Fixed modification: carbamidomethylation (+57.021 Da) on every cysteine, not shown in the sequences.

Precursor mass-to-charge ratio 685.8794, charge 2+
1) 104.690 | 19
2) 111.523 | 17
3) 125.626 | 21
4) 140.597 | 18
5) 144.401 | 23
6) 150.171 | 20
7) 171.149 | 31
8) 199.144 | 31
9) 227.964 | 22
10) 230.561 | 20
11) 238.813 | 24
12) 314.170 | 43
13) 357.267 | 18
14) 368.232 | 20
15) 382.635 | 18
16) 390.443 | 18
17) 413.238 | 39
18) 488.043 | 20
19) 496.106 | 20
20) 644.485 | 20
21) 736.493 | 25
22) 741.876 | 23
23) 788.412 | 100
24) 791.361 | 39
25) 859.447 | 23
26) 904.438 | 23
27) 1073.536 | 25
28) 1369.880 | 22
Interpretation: VVVDVAPPSVSSSK - probable, 90%
PTMs: none | Formula: C60H103N15O21 | Calculated monoisotopic mass: 1369.7453 Da | Error: -0.8 ppm | Organism: Sparus aurata | Neutral mass: 1369.744 Da | Residues whose order the peaks leave open: P7-K14
Labelled peaks: a2 (171.15), b2 (199.14), int VVD (314.17), b4 (413.24), y8 (788.41), y9 (859.45), y11 (1073.54)

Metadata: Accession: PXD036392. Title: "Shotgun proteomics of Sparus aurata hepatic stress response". Derived from Sparus aurata. Digested with trypsin. MS instrument: Q Exactive.